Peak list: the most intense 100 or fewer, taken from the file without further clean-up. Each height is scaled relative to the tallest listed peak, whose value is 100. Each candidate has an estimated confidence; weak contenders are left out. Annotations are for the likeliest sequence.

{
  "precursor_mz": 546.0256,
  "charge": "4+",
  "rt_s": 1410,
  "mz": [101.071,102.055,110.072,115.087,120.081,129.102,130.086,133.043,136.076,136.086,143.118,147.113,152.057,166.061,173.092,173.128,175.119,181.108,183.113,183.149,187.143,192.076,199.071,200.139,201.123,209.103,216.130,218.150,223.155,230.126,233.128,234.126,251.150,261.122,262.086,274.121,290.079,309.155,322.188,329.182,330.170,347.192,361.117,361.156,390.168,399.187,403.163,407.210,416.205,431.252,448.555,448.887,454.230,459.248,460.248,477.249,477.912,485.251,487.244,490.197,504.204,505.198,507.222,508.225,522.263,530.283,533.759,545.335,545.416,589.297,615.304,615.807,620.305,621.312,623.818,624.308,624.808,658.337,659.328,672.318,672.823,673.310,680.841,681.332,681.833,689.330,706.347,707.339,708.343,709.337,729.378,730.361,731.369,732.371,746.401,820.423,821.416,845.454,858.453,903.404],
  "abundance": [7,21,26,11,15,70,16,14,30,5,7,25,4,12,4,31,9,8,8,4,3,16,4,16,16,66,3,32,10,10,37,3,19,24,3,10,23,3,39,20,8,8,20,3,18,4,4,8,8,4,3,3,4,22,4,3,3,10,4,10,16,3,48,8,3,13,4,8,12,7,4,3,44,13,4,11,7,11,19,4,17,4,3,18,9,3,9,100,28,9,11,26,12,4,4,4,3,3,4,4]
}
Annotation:
- 102.055: E immonium
- 110.072: H immonium
- 129.102: y1-H2O
- 130.086: y1-NH3
- 133.043: C(cam) immonium
- 136.076: Y immonium
- 147.113: y1
- 181.108: a2
- 200.139: y2-H2O
- 201.123: y2-NH3
- 209.103: b2
- 218.150: y2
- 223.155: HL-CO internal
- 230.126: b4(2+)
- 233.128: PY-CO internal
- 251.150: HL internal
- 261.122: PY internal
- 262.086: C(+57.02)Q(+0.98)-CO internal
- 274.121: LC(+57.02) internal
- 290.079: C(+57.02)Q(+0.98) internal
- 322.188: b3
- 329.182: y3-H2O
- 330.170: b6(2+)
- 347.192: y3
- 361.117: C(+57.02)Q(+0.98)A internal
- 361.156: SLC(+57.02) internal
- 390.168: PYE internal
- 403.163: LC(+57.02)Q(+0.98) internal
- 431.252: a4
- 459.248: b4
- 460.248: b4 M+1
- 490.197: y4-NH3
- 504.204: PYEN internal
- 507.222: y4
- 508.225: y4 M+1
- 530.283: b5
- 615.304: b11-H2O(2+)
- 615.807: b11-H2O(2+) M+1
- 620.305: y5
- 621.312: y5 M+1
- 624.308: b11(2+)
- 624.808: b11(2+) M+1
- 658.337: y17(3+)
- 659.328: b6
- 672.823: b12-NH3(2+)
- 681.332: b12(2+)
- 681.833: b12(2+) M+1
- 689.330: y6-H2O
- 707.339: y6
- 708.343: y6 M+1
- 730.361: b7
- 731.369: b7 M+1
- 732.371: b7 M+2
- 820.423: y7
- 858.453: b8
Peptide matches:
1. AHLHAQ(+0.98)AKPYENISLC(+57.02)Q(+0.98)AK (prob. 0.90)
Monoisotopic mass: 2180.0684 Da
Mass error: +2.2 ppm
Explained intensity: 78%
Bonds covered: 15 of 18
From protein: Tyrosyl-DNA phosphodiesterase 1 (TDP1, Q9NUW8)
Species: Homo sapiens
Residues the ladder does not order: A1-H2, P9-E11

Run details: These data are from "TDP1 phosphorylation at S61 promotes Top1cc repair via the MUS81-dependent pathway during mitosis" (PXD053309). Sample: Homo sapiens. Peptides were generated by digestion with trypsin. Run on Q Exactive, fragmented with HCD.